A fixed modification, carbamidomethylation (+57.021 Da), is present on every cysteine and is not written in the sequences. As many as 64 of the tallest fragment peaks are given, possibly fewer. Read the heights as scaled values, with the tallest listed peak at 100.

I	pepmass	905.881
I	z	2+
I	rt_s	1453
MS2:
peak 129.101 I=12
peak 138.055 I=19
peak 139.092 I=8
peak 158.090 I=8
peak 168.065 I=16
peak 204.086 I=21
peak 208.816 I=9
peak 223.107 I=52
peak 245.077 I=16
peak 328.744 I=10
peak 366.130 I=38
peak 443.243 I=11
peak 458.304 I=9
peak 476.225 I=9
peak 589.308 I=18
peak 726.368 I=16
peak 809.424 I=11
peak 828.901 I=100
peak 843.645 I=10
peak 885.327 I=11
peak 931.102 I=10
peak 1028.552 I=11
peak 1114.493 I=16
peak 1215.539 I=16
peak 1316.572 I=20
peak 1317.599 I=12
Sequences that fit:
- SYDETTGESDHQQWK | probable
PTMs: none; Chemical formula: C76H107N21O31; Calculated mass: 1809.7442 Da; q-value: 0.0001
Identified fragments:
mz,ion
589.308,y4
726.368,y5
1114.493,y9
1215.539,y10
366.130,b3
129.101,y1-H2O
443.243,y3-H2O
223.107,a2

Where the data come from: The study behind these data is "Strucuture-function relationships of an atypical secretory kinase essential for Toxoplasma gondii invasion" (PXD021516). This sample is of Toxoplasma gondii GT1 origin. Toxoplasma gondii tachyzoites with the rhoptry kinase RON13 knocked down were compared with parental parasites. RON4 was immunoprecipitated and analysed by mass spectrometry to study the RON complex. The study aims to show how RON13 affects phosphorylation and invasion. Proteolytic enzyme: trypsin. MS/MS acquired on Q Exactive Plus.